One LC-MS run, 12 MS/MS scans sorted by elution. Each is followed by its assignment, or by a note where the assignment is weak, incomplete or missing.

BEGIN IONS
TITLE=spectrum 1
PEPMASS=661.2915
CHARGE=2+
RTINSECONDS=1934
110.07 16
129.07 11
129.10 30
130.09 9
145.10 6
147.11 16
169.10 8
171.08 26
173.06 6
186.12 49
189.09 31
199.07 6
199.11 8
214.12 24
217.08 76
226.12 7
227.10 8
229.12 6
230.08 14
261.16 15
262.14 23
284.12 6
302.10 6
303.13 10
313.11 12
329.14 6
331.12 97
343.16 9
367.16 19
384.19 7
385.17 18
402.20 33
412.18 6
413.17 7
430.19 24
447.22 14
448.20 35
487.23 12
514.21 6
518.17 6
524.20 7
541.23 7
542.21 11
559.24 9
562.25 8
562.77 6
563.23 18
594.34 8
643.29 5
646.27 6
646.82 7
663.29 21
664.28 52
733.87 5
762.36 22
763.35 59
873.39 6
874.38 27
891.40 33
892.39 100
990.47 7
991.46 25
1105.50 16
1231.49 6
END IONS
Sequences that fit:
  TDNVEVTDGEN[+0.9840]K (prob. 0.80)
  anything else (prob. 0.20)
Annotation: y1-H2O (129.10), y1-NH3 (130.09), y1 (147.11), int DG (173.06), int NV-CO (186.12), a2 (189.09), b2-H2O (199.07), int NV (214.12), b2 (217.08), int VE (229.12), int DN (230.08), y2 (262.14), int DGE (302.10), a3 (303.13), b3-H2O (313.11), int DNV (329.14), b3 (331.12), int NVE (343.16), a4 (402.20), b4-H2O (412.18), b4-NH3 (413.17), b4 (430.19), y4 (448.20), y9-H2O 2+ (487.23), b5-H2O (541.23), b5-NH3 (542.21), b5 (559.24), y5 (563.23), y6-H2O (646.27), y6 (664.28), y7 (763.35), b8 (874.38), y8 (892.39), y9 (991.46), y10 (1105.50)

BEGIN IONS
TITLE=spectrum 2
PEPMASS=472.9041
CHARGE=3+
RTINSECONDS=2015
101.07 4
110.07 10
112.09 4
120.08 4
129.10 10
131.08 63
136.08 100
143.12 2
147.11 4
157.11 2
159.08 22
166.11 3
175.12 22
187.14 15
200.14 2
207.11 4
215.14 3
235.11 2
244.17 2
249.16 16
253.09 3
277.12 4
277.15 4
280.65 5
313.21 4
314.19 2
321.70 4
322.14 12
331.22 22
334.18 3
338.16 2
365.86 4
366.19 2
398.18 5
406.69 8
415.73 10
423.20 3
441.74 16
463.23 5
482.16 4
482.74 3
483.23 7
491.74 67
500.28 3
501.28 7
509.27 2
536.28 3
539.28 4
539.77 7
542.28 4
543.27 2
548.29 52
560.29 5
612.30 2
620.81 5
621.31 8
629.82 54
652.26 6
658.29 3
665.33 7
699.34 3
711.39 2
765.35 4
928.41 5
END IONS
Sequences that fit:
  SAYLGLHDNDRR (prob. 0.99)
Theoretical neutral mass: 1415.6906 Da | Error: -0.1 ppm | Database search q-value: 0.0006
Annotation: Imm-H (110.07), Imm-R-NH3 (112.09), a2 (131.08), Imm-Y (136.08), y1-H2O (157.11), b2 (159.08), y2 2+ (166.11), y1 (175.12), int AY-CO (207.11), int AY (235.11), int YL-CO (249.16), int HD (253.09), int YL (277.15), y4 2+ (280.65), y2-H2O (313.21), y2-NH3 (314.19), b3 (322.14), y2 (331.22), int YLG (334.18), y5 2+ (338.16), y9 3+ (365.86), y6-NH3 2+ (398.18), y6 2+ (406.69), int GLHD (423.20), y7 2+ (463.23), int HDND (482.16), y8-H2O 2+ (482.74), y8-NH3 2+ (483.23), y8 2+ (491.74), y9-H2O 2+ (539.28), y9-NH3 2+ (539.77), y4-H2O (542.28), y9 2+ (548.29), y4 (560.29), y10-H2O 2+ (620.81), y10-NH3 2+ (621.31), y10 2+ (629.82), y5-NH3 (658.29), y11 2+ (665.33)

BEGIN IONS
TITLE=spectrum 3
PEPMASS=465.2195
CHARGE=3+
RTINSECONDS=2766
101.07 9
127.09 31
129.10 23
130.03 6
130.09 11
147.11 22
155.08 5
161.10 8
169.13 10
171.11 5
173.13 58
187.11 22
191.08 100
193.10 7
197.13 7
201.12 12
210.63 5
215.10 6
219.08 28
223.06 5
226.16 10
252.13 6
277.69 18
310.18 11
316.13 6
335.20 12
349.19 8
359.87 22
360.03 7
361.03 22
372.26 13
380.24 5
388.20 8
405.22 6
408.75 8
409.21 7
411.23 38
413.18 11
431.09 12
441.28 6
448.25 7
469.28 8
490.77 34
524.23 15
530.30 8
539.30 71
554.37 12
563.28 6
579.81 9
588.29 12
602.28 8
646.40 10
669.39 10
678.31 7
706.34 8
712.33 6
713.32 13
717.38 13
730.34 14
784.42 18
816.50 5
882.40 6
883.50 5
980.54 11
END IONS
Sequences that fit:
  M[+15.9949]APPVDDLS[+79.9663]PKK (prob. 0.98)
Theoretical neutral mass: 1392.6360 Da | Error: +0.5 ppm | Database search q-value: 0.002 | Species: Homo sapiens
Annotation: y1-H2O (129.10), y1-NH3 (130.09), y1 (147.11), b2-CH4SO (155.08), int PV-CO (169.13), int VD-CO (187.11), a2 (191.08), int PV (197.13), int VD (215.10), b2 (219.08), int PK (226.16), b3-CH4SO (252.13), y5-H3PO4 2+ (277.69), b3 (316.13), y6-H3PO4 2+ (335.20), b4-CH4SO (349.19), y3 (372.26), int PPVD (409.21), b4 (413.18), y4-H3PO4 (441.28), b5-CH4SO (448.25), y9-H3PO4 2+ (490.77), int PPVDD (524.23), y10-H3PO4 2+ (539.30), y5-H3PO4 (554.37), b6-CH4SO (563.28), y10 2+ (588.29), y6-H3PO4 (669.39), b7-CH4SO (678.31), y7-H3PO4 (784.42), y7 (882.40), y9-H3PO4 (980.54)

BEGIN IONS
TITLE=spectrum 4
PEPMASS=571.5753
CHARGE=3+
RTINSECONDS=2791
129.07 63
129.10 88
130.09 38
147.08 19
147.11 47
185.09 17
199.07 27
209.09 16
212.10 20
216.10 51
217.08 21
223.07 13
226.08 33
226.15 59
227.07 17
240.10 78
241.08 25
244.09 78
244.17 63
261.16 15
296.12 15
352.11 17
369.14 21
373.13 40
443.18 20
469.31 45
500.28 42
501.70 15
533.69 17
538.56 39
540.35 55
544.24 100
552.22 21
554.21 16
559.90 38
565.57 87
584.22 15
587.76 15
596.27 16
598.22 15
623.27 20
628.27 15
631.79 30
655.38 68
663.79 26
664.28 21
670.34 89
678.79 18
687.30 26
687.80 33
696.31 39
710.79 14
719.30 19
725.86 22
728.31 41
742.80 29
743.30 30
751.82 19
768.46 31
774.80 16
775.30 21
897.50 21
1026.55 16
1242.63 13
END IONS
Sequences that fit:
  EQEAAM[+15.9949]EIQEPAANK with a calcium ion in place of two protons (+37.947 Da); the site is not settled (prob. 0.40)
  anything else (prob. 0.60)
Annotation: y1-H2O (129.10), y1-NH3 (130.09), y1 (147.11), b2-H2O (240.10), b2-NH3 (241.08), y2 (261.16), b3-H2O (369.14), y5 (500.28), precursor-H2O 3+ (565.57), y11-CH4SO 2+ (596.27), y11 2+ (628.27), y12-CH4SO 2+ (631.79), y12 2+ (663.79), y13-CH4SO 2+ (696.31), y13-H2O 2+ (719.30), y13 2+ (728.31)

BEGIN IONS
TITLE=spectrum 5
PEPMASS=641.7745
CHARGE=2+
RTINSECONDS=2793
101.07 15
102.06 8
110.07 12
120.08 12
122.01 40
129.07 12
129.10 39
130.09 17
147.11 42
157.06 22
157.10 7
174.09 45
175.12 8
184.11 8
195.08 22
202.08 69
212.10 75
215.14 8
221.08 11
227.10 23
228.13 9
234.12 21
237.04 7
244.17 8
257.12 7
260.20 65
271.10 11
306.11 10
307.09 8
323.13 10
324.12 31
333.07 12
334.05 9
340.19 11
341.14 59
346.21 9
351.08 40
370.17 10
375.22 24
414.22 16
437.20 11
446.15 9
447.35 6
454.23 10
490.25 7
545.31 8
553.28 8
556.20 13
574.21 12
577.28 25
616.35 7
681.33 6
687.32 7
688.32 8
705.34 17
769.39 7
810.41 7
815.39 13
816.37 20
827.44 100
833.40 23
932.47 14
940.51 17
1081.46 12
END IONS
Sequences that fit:
  NSC[+45.9877]VQQSDN[+0.9840]LK (prob. 0.99)
Theoretical neutral mass: 1281.5329 Da | Error: +1.2 ppm | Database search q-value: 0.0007 | Species: Homo sapiens
Annotation: Imm-Q (101.07), y1-H2O (129.10), y1-NH3 (130.09), y1 (147.11), a2 (174.09), b2 (202.08), y2 (260.20), b3-H2O (333.07), b3-NH3 (334.05), b3 (351.08), y3 (375.22), int QSDN[+0.9840] (446.15), y4 (490.25), y5 (577.28), y6-H2O (687.32), y6 (705.34), y7-H2O (815.39), y7-NH3 (816.37), y7 (833.40), y8 (932.47), y9 (1081.46)

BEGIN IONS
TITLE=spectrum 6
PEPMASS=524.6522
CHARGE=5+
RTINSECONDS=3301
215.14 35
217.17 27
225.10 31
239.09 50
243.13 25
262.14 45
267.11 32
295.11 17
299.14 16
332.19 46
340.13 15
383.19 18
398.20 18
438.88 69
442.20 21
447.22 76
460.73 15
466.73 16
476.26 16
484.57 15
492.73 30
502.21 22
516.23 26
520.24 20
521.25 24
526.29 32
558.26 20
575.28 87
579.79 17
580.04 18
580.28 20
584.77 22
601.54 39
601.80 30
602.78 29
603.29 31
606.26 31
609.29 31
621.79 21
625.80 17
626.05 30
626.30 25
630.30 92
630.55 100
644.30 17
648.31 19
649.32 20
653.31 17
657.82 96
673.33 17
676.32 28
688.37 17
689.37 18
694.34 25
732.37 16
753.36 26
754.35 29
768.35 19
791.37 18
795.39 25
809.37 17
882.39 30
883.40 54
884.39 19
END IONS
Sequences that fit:
  TN[+0.9840]SHVKEELEHPGVEHFKEEDK (prob. 0.65)
  anything else (prob. 0.35)
Annotation: y2 (262.14), int N[+0.9840]SH (340.13), int PGVE (383.19), y6 2+ (398.20), y11 3+ (438.88), y7 2+ (466.73), y12 3+ (484.57), y4-H2O (502.21), precursor-NH3 5+ (521.25), y10 2+ (609.29), b11-H2O 2+ (644.30), y5 (648.31), b11 2+ (653.31), y11 2+ (657.82), y6 (795.39)

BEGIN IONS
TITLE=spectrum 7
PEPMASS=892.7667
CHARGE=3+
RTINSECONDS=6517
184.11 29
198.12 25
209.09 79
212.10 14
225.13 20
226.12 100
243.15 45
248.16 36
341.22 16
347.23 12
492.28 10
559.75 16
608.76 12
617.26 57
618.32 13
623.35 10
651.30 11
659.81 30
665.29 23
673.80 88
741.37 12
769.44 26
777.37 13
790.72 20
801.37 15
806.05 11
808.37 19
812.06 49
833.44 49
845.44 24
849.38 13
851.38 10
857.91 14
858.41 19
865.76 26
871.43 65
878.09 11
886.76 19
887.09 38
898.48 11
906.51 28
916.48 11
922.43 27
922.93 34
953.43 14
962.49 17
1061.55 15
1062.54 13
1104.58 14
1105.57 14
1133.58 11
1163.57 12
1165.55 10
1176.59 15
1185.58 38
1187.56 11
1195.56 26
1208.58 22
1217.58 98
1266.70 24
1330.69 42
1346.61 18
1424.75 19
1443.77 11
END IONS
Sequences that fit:
  NKPQQNLQEDLPTAVEPLM[+15.9949]EVTK + a calcium ion in place of two protons (+37.947 Da) (site open) (prob. 0.40)
  anything else (prob. 0.60)
Annotation: b2-H2O (225.13), b2-NH3 (226.12), b2 (243.15), y2 (248.16), y3 (347.23), b9 2+ (559.75), b10-NH3 2+ (608.76), b10 2+ (617.26), b11-NH3 2+ (665.29), b11 2+ (673.80), y7-CH4SO (769.44), b14 2+ (808.37), y21 3+ (812.06), y7 (833.44), b15 2+ (857.91), b15 2+ isotope (858.41), precursor-CH4SO 3+ (871.43), precursor-H2O 3+ (886.76), precursor-NH3 3+ (887.09), y8-CH4SO (898.48), b16 2+ (922.43), b16 2+ isotope (922.93), y8 (962.49), y9 (1061.55), b20 2+ (1165.55), y21-CH4SO 2+ (1185.58), y21-H2O 2+ (1208.58), y21 2+ (1217.58), y12-CH4SO (1266.70), y12 (1330.69), b11 (1346.61), y13 (1443.77)

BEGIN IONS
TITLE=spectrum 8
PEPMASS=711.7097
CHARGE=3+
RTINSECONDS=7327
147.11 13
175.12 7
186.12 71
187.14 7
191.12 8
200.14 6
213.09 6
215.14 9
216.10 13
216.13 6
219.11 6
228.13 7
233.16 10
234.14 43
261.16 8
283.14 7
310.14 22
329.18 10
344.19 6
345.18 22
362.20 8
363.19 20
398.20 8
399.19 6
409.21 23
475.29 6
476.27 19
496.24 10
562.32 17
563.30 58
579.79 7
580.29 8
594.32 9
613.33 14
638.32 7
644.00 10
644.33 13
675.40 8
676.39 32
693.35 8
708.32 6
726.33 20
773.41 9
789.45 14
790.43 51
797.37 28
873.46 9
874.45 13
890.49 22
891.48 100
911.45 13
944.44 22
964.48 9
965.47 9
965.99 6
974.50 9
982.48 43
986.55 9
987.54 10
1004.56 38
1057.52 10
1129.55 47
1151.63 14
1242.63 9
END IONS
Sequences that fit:
  GKPPDVSTEAFLTNLSIQ[+0.9840]SK (prob. 0.75)
  GKPPDVSTEAFLTN[+0.9840]LSIQSK (prob. 0.20)
The doubt is over which residue is modified.
Species: Homo sapiens
Annotation (top candidate): y1 (147.11), b2 (186.12), int LT-CO (187.14), int AF-CO (191.12), int NL-CO (200.14), int PD (213.09), int LT (215.14), int TN (216.10), y2-H2O (216.13), int AF (219.11), int NL (228.13), int FL-CO (233.16), y2 (234.14), int FL (261.16), int PPD (310.14), int LTN (329.18), y3-H2O (345.18), y3 (363.19), int PDVS (399.19), int PPDV (409.21), y4 (476.27), int PPDVS (496.24), y5 (563.30), b6 (594.32), y6 (676.39), y7-NH3 (773.41), y7 (790.43), y8-H2O (873.46), y8-NH3 (874.45), y8 (891.48), b9 (911.45), y18-NH3 2+ (965.99), y18 2+ (974.50), b10 (982.48), y9-H2O (986.55), y9-NH3 (987.54), y9 (1004.56), b11 (1129.55), y10 (1151.63), b12 (1242.63)

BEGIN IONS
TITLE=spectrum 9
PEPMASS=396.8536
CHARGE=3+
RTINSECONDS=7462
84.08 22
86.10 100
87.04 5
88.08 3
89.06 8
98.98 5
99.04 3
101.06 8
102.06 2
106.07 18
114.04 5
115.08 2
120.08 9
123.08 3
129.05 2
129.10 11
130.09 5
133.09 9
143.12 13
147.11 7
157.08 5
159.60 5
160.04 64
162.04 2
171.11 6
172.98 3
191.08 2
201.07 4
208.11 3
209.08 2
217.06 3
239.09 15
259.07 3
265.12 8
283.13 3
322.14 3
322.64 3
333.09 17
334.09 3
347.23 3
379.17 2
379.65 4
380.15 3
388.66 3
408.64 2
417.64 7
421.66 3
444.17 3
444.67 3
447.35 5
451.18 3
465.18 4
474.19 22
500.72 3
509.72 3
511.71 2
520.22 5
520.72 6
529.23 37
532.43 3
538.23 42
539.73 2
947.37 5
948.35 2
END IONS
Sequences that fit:
  LGLEDFESLK with a calcium ion in place of two protons (+37.947 Da); the site is not settled (prob. 0.90)
Species: Homo sapiens
Annotation: Imm-K-NH3 (84.08), Imm-L/I (86.10), Imm-E (102.06), Imm-F (120.08), y1-H2O (129.10), y1-NH3 (130.09), a2 (143.12), y1 (147.11), b2 (171.11), y5-H2O 2+ (322.14), y3 (347.23), y6-H2O 2+ (379.65), y6-NH3 2+ (380.15), y6 2+ (388.66), y7-H2O 2+ (444.17), y7-NH3 2+ (444.67), y8-H2O 2+ (500.72), y8 2+ (509.72), y9-H2O 2+ (529.23), y9 2+ (538.23)

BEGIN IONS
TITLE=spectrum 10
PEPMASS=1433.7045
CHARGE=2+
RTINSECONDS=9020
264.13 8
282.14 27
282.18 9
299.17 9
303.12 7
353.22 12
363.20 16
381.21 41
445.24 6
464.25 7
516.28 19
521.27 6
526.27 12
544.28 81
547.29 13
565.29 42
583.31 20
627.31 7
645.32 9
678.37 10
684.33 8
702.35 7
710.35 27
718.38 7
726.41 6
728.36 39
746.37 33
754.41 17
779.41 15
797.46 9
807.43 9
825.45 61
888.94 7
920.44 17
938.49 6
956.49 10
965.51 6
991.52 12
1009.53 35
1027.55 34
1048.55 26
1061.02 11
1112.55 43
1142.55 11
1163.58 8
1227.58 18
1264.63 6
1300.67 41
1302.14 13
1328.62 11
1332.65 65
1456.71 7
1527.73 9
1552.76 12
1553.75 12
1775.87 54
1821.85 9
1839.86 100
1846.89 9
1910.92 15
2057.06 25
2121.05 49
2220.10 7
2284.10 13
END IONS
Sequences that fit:
  TTPPSVYPLAPGSAAQTN[+0.9840]SM[+15.9949]VTLGC[+45.9877]LVK (prob. 0.90)
Theoretical neutral mass: 2865.3962 Da | Error: -0.6 ppm | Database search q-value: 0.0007
Annotation: b3-H2O (282.14), int PLA (282.18), int PPSV (381.21), int YPLA (445.24), int PPSVY (544.28), y5 (565.29), b6 (583.31), y6 (678.37), a7 (718.38), b7-H2O (728.36), b7 (746.37), y7 (779.41), y18 2+ (920.44), b9-H2O (938.49), b10-H2O (1009.53), b10 (1027.55), y10-CH4SO (1048.55), y21 2+ (1061.02), y10 (1112.55), y22 2+ (1142.55), y11-CH4SO (1163.58), y11 (1227.58), y12-CH4SO (1264.63), y12 (1328.62), y26 2+ (1332.65), y14 (1527.73), y18-CH4SO (1775.87), y18-H2O (1821.85), y18 (1839.86), y19 (1910.92), y21 (2121.05), y22-CH4SO (2220.10), y22 (2284.10)

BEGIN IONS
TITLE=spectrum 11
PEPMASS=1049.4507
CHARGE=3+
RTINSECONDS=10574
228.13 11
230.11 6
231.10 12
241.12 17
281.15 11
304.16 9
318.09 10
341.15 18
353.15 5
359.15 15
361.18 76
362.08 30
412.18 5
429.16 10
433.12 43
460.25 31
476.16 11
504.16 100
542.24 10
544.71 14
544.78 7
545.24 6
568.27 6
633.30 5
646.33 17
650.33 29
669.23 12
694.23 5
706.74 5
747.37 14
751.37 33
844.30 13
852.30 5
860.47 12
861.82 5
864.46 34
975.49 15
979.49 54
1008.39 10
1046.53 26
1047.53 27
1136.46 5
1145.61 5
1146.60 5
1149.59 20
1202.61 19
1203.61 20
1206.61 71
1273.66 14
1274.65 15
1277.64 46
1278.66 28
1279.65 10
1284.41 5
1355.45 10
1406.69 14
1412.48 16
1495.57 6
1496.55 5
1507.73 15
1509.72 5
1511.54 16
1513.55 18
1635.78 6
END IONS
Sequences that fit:
  DPC[+45.9877]AAPNEGFC[+45.9877]SAGVQTEAGVADLTW[+3.9949]VGER (prob. 0.85)
  anything else (prob. 0.15)
Theoretical neutral mass: 3145.3249 Da | Error: +1.7 ppm | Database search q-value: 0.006 | Species: Homo sapiens
Annotation: int VQ (228.13), int QT (230.11), int TE (231.10), y2 (304.16), int PC[+45.9877]A (318.09), int PNE (341.15), int QTE (359.15), y3 (361.18), b3 (362.08), int APNE (412.18), b4 (433.12), y4 (460.25), a5 (476.16), b5 (504.16), int PNEGF (545.24), y5-NH3 (633.30), y5 (650.33), int PNEGFC[+45.9877] (694.23), y6 (751.37), b8 (844.30), y7 (864.46), y19 2+ (975.49), y8 (979.49), y10 (1149.59), y11 (1206.61), y12 (1277.64), b12 (1284.41), b13 (1355.45), y13 (1406.69), b14 (1412.48), y14 (1507.73), b15 (1511.54), y15 (1635.78)

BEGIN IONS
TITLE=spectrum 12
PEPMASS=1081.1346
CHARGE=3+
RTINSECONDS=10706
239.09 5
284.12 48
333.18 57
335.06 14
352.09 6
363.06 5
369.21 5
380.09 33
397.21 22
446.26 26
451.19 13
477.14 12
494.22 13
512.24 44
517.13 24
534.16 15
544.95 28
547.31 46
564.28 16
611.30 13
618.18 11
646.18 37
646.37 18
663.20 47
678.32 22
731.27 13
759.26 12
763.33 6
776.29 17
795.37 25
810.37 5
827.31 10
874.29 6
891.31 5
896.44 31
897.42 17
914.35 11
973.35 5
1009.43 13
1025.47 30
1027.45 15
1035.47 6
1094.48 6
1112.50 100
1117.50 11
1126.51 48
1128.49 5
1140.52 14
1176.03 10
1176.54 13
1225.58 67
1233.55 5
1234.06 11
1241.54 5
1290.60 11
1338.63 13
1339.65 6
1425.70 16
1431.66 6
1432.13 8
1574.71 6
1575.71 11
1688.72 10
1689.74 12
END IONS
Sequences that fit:
  C[+47.9847]NNPGEIDVPSHELNC[+45.9877]SLLSETC[+45.9877]VTIGEK (prob. 0.85)
  anything else (prob. 0.15)
Theoretical neutral mass: 3240.3753 Da | Error: +2.0 ppm | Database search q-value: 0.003 | Species: Homo sapiens
Annotation: int PGE (284.12), y3 (333.18), a3 (352.09), b3-NH3 (363.06), b3 (380.09), int PGEI (397.21), y4 (446.26), int PSHE (451.19), b4 (477.14), int PGEID (512.24), b5-NH3 (517.13), b5 (534.16), y5 (547.31), int PSHEL (564.28), int PGEIDV (611.30), b6-NH3 (646.18), y6 (646.37), b6 (663.20), int PSHELN (678.32), b7-NH3 (759.26), b7 (776.29), y7 (795.37), b8-NH3 (874.29), b8 (891.31), b9-NH3 (973.35), y9 (1025.47), y10-H2O (1094.48), y10 (1112.50), y20-H2O 2+ (1117.50), y20 2+ (1126.51), y21 2+ (1176.03), y11 (1225.58), y22 2+ (1233.55), y22 2+ isotope (1234.06), y13 (1425.70), y26 2+ (1431.66), y14 (1574.71), y15 (1688.72)

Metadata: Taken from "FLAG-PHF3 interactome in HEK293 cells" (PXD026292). The sample under study is from Homo sapiens. Sample conditions: strain: HEK293T; material: cells (anti-FLAG immunoprecipitate); time: 48 h after transfection. The protease here was trypsin. Instrument: Q Exactive (fragmentation by HCD).